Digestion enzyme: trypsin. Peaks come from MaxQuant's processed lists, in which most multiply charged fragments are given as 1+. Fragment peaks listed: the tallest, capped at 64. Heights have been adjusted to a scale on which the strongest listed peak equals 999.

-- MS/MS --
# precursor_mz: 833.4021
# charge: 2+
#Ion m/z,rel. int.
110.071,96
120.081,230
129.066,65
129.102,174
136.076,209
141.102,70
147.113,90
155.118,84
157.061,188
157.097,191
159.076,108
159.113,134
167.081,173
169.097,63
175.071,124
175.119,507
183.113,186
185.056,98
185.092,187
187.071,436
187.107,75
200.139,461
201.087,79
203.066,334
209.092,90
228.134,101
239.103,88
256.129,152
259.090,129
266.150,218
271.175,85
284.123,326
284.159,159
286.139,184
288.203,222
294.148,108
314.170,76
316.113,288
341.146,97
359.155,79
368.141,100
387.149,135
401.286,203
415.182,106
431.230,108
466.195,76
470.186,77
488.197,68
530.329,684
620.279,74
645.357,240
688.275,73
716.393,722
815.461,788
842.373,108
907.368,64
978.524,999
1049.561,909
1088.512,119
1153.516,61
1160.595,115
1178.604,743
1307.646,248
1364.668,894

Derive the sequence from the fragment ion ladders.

A neutral mass of 1664.790 Da follows from the precursor at m/z 833.4021 with charge 2+.

y fragments, read from the C-terminus, starting with one water and one proton (19.018):
y1 175.119: +156.101 = R
y2 288.203: +113.084 = L/I
y3 401.286: +113.083 = L/I
y4 530.329: +129.043 = E
y5 645.357: +115.028 = D
y6 716.393: +71.036 = A
y7 815.461: +99.068 = V
y8 978.524: +163.063 = Y
y9 1049.561: +71.037 = A
y10 1178.604: +129.043 = E
y11 1307.646: +129.042 = E
y12 1364.668: +57.022 = G
Step from the last y ion to MH+: 301.13 = an unread stretch

b series, N-terminal end first, starting from the mass of a proton (1.007):
b2 203.066: +202.059 = a gap (could be A + M, or D + S, in either order)
b? 359.155: +156.089 = a gap (could be R, or G + V, in either order)
b? 488.197: +129.042 = E
b? 688.275: +200.078 = a gap (could be A + E, in either order)

Joining the ladders at b 203.066 and y 1364.668: 99.07 = V

Together the steps give (202.059 Da)VGEEAYVADELLR, with each open stretch written as its mass. Leu and Ile weigh the same, so both are written L.

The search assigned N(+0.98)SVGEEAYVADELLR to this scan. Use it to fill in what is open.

N(+0.98)S weighs 202.059, for the gap of 202.059.
Total: 1664.789 Da calculated, 1664.790 Da from the precursor.

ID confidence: 98%
Assigned peaks: 129.102 = int VG-CO, 136.076 = immonium Y, 157.097 = int VG, 159.076 = int GE-CO, 159.113 = int SV-CO, 169.097 = int SV-H2O, 175.071 = a2, 175.119 = y1, 185.056 = b2-H2O, 187.071 = int GE, 187.107 = int SV, 201.087 = int EA, 203.066 = b2, 259.090 = int EE, 271.175 = y2-NH3, 284.123 = b3-H2O, 286.139 = int VGE, 288.203 = y2, 316.113 = int GEE, 341.146 = b4-H2O, 359.155 = b4, 387.149 = int GEEA, 401.286 = y3, 415.182 = int VGEE, 470.186 = b5-H2O, 488.197 = b5, 530.329 = y4, 645.357 = y5, 688.275 = b7, 716.393 = y6, 815.461 = y7, 978.524 = y8, 1049.561 = y9, 1160.595 = y10-H2O, 1178.604 = y10, 1307.646 = y11, 1364.668 = y12